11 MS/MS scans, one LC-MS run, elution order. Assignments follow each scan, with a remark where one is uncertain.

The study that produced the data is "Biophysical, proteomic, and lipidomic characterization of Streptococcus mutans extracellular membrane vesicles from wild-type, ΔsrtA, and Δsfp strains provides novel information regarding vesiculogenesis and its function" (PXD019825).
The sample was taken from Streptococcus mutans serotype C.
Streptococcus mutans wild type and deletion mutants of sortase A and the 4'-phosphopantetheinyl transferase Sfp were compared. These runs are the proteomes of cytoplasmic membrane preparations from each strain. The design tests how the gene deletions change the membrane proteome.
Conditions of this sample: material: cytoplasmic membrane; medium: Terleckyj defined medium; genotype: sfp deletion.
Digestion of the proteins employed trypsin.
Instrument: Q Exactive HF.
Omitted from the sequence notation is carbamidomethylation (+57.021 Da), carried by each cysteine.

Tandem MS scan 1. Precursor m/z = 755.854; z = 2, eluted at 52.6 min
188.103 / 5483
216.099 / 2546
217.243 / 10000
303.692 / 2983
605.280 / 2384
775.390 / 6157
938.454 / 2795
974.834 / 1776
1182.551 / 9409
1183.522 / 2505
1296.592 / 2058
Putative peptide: NTIDEYGLTEQ(deam)AR
P(correct): 85%
Alternatives: none
Fragment ions: 188.10 = a2, 216.10 = b2, 605.28 = y5, 775.39 = y7, 938.45 = y8, 1182.55 = y10

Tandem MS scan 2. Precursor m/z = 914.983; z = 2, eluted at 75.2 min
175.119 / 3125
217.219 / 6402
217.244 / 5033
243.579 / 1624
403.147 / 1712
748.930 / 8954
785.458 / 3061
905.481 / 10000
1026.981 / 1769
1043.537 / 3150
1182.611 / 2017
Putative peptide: ESDAILREEIAAAGLNR with an M+1 precursor
P(correct): 90%
Alternatives: none
Fragment ions: 175.12 = y1, 403.15 = b4, 748.93 = y14²⁺, 785.46 = y8, 905.48 = precursor-H2O²⁺, 1043.54 = y10, 1182.61 = y11-NH3

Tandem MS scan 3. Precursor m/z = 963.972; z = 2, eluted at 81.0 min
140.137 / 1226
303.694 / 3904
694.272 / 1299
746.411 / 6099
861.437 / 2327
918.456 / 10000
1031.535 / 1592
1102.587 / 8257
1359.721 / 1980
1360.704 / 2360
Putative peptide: STDTYSGIAIGN(deam)SGSNLLR
P(correct): 90%
Alternatives: none
Fragment ions: 694.27 = b7-H2O, 746.41 = y7, 861.44 = y8, 918.46 = y9, 1031.54 = y10, 1102.59 = y11, 1359.72 = y14

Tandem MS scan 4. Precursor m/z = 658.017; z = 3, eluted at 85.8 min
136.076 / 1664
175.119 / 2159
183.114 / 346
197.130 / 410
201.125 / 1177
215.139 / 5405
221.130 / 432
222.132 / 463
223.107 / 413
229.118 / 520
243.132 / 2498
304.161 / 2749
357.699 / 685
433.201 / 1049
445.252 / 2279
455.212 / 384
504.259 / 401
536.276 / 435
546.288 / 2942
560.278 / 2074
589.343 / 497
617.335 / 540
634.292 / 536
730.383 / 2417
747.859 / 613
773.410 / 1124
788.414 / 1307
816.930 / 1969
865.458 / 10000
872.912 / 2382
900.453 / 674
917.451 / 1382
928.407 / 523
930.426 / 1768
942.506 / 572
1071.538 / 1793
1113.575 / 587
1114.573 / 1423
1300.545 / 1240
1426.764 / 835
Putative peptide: unassigned

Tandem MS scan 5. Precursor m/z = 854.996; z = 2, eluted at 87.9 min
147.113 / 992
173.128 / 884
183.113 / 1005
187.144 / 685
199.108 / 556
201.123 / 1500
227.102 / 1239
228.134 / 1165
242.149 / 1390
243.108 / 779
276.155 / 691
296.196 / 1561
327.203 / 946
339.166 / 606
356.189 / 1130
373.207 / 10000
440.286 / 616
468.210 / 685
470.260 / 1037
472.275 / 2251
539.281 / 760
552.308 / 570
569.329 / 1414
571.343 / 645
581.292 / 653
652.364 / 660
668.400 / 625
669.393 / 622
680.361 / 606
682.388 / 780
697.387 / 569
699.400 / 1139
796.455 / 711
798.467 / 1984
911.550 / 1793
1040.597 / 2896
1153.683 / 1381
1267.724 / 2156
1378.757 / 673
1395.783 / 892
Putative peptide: NLIIDNLMKIIDYK with an M+3 precursor
P(correct): 40%
Alternatives: none
Fragment ions: 147.11 = y1, 228.13 = b2, 552.31 = b5-NH3, 569.33 = b5, 796.46 = b7, 1378.76 = b12-H2O

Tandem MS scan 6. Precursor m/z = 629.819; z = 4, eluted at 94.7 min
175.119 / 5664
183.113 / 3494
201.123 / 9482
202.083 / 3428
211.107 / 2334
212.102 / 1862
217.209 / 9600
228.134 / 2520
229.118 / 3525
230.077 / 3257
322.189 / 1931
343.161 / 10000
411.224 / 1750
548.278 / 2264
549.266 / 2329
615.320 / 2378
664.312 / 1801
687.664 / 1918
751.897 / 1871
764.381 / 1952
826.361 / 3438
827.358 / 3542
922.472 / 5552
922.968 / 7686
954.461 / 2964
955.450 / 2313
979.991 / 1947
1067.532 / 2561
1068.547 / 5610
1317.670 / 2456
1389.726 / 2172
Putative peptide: INDLTDPNMLAHLLKYDSTQ(deam)GR
P(correct): 45%
Alternatives: INDLTDPNMLAHLLKYDSTQGR with an M+1 precursor, 40%
Fragment ions (first sequence): 175.12 = y1, 201.12 = DL-CO internal, 202.08 = ND-CO internal, 211.11 = b2-NH3, 212.10 = PN internal, 228.13 = b2, 229.12 = DL internal, 230.08 = ND internal, 322.19 = LAH internal, 343.16 = b3, 549.27 = y5, 687.66 = y18³⁺, 751.90 = y13²⁺, 827.36 = y7, 922.97 = y16²⁺, 955.45 = y8, 1068.55 = y9, 1389.73 = y12

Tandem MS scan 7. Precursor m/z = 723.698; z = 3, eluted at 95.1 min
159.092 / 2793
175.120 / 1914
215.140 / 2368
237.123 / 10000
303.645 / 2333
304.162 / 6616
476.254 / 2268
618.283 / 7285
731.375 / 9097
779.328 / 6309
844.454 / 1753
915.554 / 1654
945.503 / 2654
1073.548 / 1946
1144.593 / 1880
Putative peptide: TYQEFDKIAQTLIAQDER
P(correct): 90%
Alternatives: none
Fragment ions: 175.12 = y1, 215.14 = TL internal, 237.12 = a2, 304.16 = y2, 618.28 = y5, 731.38 = y6, 844.45 = y7, 945.50 = y8, 1073.55 = y9, 1144.59 = y10

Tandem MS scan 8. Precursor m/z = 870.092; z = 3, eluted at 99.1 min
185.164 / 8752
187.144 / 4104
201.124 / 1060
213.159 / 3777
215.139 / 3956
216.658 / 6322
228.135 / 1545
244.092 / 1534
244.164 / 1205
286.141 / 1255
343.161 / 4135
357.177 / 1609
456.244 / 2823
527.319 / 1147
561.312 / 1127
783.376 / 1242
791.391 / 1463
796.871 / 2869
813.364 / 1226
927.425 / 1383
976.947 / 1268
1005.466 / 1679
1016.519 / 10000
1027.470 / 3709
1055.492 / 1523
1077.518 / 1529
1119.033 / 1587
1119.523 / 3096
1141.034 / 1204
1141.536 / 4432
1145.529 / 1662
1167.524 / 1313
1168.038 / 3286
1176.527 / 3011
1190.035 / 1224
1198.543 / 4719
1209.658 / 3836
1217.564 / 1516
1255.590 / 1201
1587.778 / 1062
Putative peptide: VLDGAVTVLDAQSGVEPQTETVWR + a calcium ion in place of two protons (+37.947 Da) (site open)
P(correct): 40%
Alternatives: none
Fragment ions: 185.16 = a2, 201.12 = VT internal, 213.16 = b2, 228.14 = GAV internal, 244.09 = DGA internal, 343.16 = DGAV internal, 357.18 = LDGA internal, 456.24 = b5, 561.31 = y4, 791.39 = y6, 927.43 = y16²⁺, 976.95 = y17²⁺, 1016.52 = y8, 1027.47 = y18²⁺, 1141.03 = y21²⁺, 1190.04 = y22-NH3²⁺, 1198.54 = y22²⁺, 1587.78 = y14

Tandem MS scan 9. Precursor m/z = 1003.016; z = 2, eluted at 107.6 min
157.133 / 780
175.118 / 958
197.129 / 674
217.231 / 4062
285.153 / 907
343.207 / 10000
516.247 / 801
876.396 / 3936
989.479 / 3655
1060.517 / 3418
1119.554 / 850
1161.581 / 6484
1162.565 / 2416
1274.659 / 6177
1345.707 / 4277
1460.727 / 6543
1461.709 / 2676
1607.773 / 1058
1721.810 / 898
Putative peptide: IGIGGFN(deam)ALTALSTTEDPAR
P(correct): 99%
Alternatives: none
Fragment ions: 175.12 = y1, 285.15 = GIGG internal, 343.21 = y3, 876.40 = y8, 989.48 = y9, 1060.52 = y10, 1161.58 = y11, 1274.66 = y12, 1345.71 = y13, 1460.73 = y14, 1607.77 = y15, 1721.81 = y17

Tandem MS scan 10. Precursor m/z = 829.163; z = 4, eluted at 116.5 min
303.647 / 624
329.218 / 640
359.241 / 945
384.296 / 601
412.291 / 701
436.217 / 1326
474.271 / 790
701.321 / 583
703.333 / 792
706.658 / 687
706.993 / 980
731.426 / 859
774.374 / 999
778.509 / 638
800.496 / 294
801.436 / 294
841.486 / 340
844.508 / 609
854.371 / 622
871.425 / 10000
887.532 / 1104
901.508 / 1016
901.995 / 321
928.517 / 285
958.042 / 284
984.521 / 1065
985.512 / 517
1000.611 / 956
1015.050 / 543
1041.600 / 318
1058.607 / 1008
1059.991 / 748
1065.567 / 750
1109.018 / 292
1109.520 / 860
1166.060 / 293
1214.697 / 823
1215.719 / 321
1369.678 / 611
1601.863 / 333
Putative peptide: KLGIPVVAMVDTNADPDDIDVIIPANDDAIR, carrying a calcium ion in place of two protons (+37.947 Da) at an undetermined site
P(correct): 40%
Alternatives: none
Fragment ions: 359.24 = y3, 384.30 = a4, 412.29 = b4, 436.22 = y8²⁺, 474.27 = y4, 703.33 = y6, 774.37 = y7, 778.51 = b8, 871.43 = y8, 984.52 = y9, 1109.02 = b21²⁺

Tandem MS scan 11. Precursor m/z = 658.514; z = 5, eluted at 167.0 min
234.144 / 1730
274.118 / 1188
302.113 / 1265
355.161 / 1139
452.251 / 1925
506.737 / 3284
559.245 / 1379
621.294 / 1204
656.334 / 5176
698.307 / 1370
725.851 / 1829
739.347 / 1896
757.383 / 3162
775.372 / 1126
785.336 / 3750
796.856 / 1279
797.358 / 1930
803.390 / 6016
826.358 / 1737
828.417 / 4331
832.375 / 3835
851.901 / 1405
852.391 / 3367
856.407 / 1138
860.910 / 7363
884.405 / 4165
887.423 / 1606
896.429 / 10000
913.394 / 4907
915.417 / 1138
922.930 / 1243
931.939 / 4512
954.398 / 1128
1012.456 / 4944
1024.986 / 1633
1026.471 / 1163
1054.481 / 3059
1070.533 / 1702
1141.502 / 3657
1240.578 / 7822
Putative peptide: VSAERDPEQIDWAADGVEIVLEATGFFASK, carrying a calcium ion in place of two protons (+37.947 Da) at an undetermined site
P(correct): 40%
Alternatives: none
Fragment ions: 234.14 = y2, 274.12 = DW-CO internal, 302.11 = DW internal, 355.16 = PEQ internal, 452.25 = y4, 506.74 = b9²⁺, 621.29 = y28⁵⁺, 656.33 = y6, 757.38 = y7, 803.39 = y15²⁺, 828.42 = y8, 851.90 = y16-H2O²⁺, 852.39 = y16-NH3²⁺, 856.41 = a8, 860.91 = y16²⁺, 884.41 = b8, 887.42 = y17-H2O²⁺, 896.43 = y17²⁺, 922.93 = y18-H2O²⁺, 931.94 = y18²⁺, 1012.46 = b9, 1024.99 = y19²⁺, 1070.53 = y10, 1240.58 = b11